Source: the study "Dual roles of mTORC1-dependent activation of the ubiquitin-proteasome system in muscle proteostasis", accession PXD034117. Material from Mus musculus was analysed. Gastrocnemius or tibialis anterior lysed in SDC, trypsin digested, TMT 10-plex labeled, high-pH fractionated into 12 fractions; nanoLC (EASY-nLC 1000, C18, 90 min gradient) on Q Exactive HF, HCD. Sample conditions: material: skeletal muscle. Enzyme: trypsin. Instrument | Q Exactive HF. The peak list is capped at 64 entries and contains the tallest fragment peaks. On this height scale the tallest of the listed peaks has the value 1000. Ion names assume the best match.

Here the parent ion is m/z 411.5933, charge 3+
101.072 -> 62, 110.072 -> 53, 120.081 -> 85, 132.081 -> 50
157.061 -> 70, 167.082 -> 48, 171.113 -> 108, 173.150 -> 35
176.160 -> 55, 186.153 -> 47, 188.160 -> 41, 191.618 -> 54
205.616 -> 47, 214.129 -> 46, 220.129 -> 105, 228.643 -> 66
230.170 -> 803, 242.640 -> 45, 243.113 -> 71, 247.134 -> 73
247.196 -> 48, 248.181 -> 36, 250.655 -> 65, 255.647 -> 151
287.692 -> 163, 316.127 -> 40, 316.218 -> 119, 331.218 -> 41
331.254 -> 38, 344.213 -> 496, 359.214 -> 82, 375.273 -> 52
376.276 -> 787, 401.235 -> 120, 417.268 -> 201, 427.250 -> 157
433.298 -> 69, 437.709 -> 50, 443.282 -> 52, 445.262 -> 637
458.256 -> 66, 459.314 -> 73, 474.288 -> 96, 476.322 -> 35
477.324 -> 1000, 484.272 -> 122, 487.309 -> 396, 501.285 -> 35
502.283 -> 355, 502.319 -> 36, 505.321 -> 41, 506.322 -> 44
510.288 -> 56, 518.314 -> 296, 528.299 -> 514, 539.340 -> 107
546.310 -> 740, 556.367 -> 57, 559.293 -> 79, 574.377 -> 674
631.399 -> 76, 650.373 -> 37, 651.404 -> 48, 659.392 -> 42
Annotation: intact tag at 230.170 | y3^2 at 287.692 | a1 at 316.218 | b1 at 344.213 | y1 at 376.276 | a2 at 417.268 | b2-18 at 427.250 | b2 at 445.262 | y2-18 at 459.314 | y2 at 477.324 | a3 at 518.314 | b3-18 at 528.299 | b3 at 546.310 | y3-18 at 556.367 | y3 at 574.377 | a4 at 631.399 | b4 at 659.392
Proposed sequence: [+229.1629]-NTTIPTK[+229.1629] (very high)
PTMs: a TMT 6/10/11-plex tag on the N-terminus and a TMT 6/10/11-plex tag on K7
Elemental formula: C49[13C]8H99N11[15N]2O16
Calculated monoisotopic mass: 1231.7542 Da
Bonds covered: 6 of 6
Order not shown by the fragments: none